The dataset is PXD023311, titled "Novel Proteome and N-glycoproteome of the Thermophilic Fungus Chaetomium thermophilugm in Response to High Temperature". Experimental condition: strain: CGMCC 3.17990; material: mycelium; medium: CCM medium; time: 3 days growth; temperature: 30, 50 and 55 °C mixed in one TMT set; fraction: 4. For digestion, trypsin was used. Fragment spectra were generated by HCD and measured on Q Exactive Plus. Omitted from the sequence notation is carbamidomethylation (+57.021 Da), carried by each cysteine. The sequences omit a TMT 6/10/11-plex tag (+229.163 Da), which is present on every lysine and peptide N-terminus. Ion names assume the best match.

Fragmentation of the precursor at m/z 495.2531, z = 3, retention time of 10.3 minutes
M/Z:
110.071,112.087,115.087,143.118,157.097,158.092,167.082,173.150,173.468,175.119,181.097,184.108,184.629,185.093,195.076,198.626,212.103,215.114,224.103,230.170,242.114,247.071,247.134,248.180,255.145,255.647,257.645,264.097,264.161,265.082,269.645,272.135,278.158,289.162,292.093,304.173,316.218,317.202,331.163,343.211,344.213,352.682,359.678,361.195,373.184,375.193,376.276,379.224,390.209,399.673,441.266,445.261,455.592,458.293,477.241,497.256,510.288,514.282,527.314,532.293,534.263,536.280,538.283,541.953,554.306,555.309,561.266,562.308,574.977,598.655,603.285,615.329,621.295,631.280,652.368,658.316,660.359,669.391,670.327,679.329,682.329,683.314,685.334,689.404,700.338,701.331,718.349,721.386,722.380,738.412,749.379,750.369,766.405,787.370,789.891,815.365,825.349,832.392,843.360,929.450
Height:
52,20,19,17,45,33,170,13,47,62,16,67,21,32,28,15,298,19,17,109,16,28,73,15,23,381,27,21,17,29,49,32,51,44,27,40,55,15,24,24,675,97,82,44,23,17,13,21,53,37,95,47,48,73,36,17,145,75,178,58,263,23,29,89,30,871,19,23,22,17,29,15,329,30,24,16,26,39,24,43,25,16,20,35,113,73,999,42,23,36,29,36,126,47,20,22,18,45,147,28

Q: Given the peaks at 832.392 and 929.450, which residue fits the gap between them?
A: Between the peaks lies a gap of 97.058, matching proline (P), for which the residue mass is 97.053.

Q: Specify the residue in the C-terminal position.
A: Arginine, R.

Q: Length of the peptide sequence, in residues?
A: 13 residues.

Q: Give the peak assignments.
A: 112.087 (Imm-R-NH3), 157.097 (internal PS-CO), 158.092 (y1-NH3), 167.082 (internal PS-H2O), 175.119 (y1), 184.108 (internal PN-CO), 185.093 (internal PS), 212.103 (internal PN), 215.114 (y2-NH3), 224.103 (internal PSG-H2O), 230.170 (tag ion), 242.114 (internal PSG), 272.135 (y3-NH3), 289.162 (y3), 316.218 (a1), 344.213 (b1), 359.678 (y8++), 373.184 (y4-NH3), 390.209 (y4), 441.266 (b2), 477.241 (y5), 527.314 (a3), 534.263 (y6), 538.283 (b3-NH3), 555.309 (b3), 603.285 (y7-H2O), 621.295 (y7), 652.368 (b4), 700.338 (y8-H2O), 718.349 (y8), 738.412 (a5), 749.379 (b5-NH3), 766.405 (b5), 815.365 (y9-NH3), 832.392 (y9), 929.450 (y10)

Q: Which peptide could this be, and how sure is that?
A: NPNPNPSGSTGGR
Estimated probability: 99%

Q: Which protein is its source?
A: 2,4-dienoyl-CoA reductase [(3E)-enoyl-CoA-producing] (CTHT_0030520, G0S3T0, Chaetomium thermophilum), residues 154 to 166.

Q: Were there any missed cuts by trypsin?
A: None were missed.